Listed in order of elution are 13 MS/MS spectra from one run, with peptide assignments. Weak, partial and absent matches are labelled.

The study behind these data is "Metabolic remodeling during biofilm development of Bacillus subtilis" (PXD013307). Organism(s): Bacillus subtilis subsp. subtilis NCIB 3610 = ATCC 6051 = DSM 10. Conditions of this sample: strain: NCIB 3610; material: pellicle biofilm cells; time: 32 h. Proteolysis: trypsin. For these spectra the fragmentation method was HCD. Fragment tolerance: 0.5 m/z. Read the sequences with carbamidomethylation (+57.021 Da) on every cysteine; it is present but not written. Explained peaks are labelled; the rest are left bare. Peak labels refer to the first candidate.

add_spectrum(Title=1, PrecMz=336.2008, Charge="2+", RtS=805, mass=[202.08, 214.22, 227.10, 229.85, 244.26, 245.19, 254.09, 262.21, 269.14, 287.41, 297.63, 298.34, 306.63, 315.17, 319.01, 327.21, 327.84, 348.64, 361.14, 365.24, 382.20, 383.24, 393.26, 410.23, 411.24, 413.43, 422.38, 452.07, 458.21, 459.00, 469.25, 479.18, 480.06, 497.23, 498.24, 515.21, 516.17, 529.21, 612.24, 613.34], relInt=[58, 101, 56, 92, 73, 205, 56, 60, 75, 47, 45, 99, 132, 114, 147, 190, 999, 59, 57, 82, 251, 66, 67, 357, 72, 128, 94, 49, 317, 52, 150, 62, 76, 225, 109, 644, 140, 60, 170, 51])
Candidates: no reliable match

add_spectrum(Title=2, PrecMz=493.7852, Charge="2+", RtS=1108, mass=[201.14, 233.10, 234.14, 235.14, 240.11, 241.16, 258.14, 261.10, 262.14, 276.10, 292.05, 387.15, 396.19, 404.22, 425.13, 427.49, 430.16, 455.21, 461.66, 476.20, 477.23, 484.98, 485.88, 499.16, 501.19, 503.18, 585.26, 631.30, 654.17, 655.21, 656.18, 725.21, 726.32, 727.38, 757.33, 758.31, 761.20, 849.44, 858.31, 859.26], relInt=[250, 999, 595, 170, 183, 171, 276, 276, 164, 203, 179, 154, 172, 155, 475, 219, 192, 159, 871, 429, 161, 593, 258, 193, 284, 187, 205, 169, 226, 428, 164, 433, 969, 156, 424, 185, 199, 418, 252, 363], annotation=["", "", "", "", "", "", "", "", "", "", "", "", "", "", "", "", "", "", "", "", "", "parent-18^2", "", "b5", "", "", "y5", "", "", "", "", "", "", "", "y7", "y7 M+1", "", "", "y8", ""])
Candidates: {"KTTAPEIAR": 0.30, "KEKDKPNK": 0.10}

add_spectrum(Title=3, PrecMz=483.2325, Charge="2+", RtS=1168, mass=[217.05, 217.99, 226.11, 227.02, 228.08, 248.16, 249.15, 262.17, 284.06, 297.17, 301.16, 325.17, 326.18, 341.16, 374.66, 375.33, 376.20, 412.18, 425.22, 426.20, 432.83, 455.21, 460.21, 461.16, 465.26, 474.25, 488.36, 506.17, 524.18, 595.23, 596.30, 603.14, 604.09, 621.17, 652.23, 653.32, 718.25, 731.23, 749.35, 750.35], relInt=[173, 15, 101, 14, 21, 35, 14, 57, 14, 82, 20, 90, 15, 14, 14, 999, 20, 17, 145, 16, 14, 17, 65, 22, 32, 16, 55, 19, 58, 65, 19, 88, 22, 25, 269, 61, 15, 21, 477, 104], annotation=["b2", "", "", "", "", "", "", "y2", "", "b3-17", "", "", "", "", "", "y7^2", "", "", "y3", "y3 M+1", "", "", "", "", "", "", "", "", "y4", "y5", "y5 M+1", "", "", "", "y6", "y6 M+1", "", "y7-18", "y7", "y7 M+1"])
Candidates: {"TDPGAVYDK": 0.99}
Explained intensity: 76%
Backbone bonds with an ion: 6 of 8
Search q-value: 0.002
Stretches of unproven order: T1-D2, D8-K9

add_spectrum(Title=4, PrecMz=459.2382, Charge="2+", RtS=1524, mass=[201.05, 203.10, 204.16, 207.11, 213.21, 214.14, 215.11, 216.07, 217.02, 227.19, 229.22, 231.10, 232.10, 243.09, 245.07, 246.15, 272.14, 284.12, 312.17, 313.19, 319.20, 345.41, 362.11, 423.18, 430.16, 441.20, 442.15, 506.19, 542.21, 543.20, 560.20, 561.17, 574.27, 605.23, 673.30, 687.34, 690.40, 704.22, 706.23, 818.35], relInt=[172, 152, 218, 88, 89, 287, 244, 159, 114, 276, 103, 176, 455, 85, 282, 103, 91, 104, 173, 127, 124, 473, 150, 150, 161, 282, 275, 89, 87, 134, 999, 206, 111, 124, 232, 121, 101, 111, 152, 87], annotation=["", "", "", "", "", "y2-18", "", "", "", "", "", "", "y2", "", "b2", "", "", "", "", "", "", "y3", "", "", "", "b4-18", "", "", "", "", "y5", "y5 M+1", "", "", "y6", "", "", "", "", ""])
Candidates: {"EDITNIGR": 0.75}

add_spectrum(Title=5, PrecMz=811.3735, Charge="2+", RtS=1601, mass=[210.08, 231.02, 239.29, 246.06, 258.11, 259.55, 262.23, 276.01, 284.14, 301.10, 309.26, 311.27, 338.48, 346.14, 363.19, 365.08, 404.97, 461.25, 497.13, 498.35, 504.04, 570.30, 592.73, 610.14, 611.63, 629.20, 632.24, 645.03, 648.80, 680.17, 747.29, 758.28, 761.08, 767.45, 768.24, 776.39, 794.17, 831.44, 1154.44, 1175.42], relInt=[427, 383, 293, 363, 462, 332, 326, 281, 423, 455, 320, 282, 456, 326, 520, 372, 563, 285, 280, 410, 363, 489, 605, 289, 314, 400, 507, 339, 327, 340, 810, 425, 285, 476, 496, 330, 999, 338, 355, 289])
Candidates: none found

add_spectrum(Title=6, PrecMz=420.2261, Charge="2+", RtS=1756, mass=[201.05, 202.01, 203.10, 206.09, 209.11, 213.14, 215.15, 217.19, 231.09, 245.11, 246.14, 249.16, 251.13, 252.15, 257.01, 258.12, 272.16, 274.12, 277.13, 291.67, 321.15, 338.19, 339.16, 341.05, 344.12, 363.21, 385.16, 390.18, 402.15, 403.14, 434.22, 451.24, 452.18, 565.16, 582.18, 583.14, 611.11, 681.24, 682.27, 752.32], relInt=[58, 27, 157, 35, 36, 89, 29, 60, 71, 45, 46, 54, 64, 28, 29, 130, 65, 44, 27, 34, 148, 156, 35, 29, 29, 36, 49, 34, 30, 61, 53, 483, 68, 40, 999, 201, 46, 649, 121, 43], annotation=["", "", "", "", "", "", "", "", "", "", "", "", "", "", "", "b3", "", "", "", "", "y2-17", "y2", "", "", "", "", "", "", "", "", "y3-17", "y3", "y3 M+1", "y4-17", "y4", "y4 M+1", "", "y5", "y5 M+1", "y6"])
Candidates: {"SAVMLYR": 0.90}
Explained intensity: 70%
Backbone bonds with an ion: 5 of 6
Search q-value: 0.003
Stretches of unproven order: Y6-R7

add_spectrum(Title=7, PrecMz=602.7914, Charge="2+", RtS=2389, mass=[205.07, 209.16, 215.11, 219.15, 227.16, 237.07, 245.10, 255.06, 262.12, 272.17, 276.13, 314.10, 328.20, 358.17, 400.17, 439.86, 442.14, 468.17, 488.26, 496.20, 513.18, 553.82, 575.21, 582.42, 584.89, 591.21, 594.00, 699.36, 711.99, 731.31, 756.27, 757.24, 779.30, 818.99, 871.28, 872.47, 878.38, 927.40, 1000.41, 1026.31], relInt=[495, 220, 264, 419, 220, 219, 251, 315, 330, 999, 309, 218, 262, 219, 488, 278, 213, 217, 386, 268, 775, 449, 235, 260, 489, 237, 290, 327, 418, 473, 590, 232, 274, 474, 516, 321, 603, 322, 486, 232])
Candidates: no peptide assigned

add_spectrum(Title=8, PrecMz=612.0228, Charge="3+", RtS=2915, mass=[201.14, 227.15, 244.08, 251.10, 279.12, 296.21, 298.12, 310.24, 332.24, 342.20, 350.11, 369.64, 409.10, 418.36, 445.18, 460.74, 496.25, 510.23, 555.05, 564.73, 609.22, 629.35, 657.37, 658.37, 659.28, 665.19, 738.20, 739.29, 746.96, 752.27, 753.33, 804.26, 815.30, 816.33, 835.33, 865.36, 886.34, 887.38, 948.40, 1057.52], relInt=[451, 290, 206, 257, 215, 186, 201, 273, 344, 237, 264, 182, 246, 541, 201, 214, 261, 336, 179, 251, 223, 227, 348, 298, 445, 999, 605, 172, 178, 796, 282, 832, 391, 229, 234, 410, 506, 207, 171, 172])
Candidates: unidentified

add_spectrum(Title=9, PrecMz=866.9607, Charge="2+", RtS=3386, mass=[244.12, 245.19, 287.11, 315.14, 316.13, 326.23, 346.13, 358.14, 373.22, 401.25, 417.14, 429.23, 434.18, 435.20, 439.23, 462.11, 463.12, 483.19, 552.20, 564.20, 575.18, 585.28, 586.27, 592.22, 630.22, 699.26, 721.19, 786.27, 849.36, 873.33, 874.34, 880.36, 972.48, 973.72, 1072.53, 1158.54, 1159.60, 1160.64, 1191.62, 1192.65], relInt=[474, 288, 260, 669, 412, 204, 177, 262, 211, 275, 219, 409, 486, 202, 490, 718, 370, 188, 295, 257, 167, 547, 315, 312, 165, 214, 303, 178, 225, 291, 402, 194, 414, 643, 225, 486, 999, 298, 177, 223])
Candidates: not identified

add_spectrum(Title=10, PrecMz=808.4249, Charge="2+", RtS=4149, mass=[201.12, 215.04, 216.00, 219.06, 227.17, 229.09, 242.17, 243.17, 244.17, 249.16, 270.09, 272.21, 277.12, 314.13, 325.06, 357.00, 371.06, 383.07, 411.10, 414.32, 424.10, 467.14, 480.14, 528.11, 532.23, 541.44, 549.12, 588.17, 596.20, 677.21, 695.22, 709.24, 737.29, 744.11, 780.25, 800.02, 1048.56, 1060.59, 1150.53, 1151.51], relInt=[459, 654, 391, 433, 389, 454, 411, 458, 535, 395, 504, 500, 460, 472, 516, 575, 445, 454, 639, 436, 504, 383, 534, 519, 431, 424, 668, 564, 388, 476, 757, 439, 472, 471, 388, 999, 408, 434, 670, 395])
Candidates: unknown

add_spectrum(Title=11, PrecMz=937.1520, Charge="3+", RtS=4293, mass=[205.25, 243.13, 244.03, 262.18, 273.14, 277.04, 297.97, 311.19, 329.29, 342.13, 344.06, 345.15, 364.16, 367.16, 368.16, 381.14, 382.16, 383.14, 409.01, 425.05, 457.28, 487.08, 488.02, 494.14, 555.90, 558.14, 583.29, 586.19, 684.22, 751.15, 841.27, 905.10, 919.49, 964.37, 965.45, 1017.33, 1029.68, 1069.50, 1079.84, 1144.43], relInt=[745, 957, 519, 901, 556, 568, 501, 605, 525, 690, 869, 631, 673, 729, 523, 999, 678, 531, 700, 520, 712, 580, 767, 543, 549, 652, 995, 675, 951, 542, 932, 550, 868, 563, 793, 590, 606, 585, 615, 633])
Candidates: unidentified

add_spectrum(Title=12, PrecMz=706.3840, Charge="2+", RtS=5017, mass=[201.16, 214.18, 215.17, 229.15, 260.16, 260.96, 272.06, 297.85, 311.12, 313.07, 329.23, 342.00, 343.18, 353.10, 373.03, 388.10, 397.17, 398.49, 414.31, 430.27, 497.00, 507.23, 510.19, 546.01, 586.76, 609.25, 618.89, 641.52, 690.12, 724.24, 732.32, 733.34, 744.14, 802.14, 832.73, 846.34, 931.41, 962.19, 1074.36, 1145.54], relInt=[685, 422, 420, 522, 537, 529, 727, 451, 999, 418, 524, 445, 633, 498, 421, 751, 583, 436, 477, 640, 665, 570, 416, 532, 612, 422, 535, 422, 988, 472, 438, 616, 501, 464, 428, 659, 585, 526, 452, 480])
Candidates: no peptide assigned

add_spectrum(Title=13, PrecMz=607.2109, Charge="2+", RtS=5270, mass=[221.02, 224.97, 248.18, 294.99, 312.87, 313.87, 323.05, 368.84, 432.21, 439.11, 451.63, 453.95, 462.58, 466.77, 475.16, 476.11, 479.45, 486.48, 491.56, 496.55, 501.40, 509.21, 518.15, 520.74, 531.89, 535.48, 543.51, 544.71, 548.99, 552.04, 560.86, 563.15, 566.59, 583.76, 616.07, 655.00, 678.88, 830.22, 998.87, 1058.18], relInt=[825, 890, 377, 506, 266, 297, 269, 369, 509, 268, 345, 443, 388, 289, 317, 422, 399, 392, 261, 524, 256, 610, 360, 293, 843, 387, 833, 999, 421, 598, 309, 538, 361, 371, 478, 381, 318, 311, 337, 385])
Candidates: no peptide assigned